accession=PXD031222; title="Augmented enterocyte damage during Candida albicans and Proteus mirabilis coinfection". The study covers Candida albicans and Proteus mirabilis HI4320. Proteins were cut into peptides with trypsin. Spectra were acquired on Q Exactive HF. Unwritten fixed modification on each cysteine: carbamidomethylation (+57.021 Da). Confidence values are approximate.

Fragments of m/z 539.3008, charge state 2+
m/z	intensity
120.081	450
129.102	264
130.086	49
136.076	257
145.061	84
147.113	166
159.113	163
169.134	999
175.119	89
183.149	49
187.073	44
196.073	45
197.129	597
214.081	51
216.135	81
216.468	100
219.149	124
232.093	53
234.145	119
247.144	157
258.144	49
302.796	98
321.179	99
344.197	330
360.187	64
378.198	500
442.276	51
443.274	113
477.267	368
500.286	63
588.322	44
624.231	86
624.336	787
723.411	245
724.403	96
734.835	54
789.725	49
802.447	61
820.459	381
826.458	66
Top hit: SGIPVFVGSSK (0.99)
Precursor mass error: +0.4 ppm
Share of listed intensity explained: 81%
Cleavages seen: 9 of 10
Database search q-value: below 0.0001
Protein: Aspartokinase (lysC, B4EYR9)
Protein positions: 278-288
Precursor neutral mass: 1076.587 Da
Fragment annotation: 147.113 is y1 | 234.145 is y2 | 321.179 is y3 | 378.198 is y4 | 477.267 is y5 | 624.336 is y6 | 723.411 is y7 | 820.459 is y8 | 145.061 is b2 | 258.144 is b3 | 129.102 is y1-H2O | 130.086 is y1-NH3 | 216.135 is y2-H2O | 360.187 is y4-H2O | 802.447 is y8-H2O | 169.134 is internal PV-CO | 197.129 is internal PV | 214.081 is internal GSS-H2O | 219.149 is internal VF-CO | 232.093 is internal GSS | 247.144 is internal VF | 344.197 is internal PVF | 500.286 is internal PVFVG | 120.081 is F immonium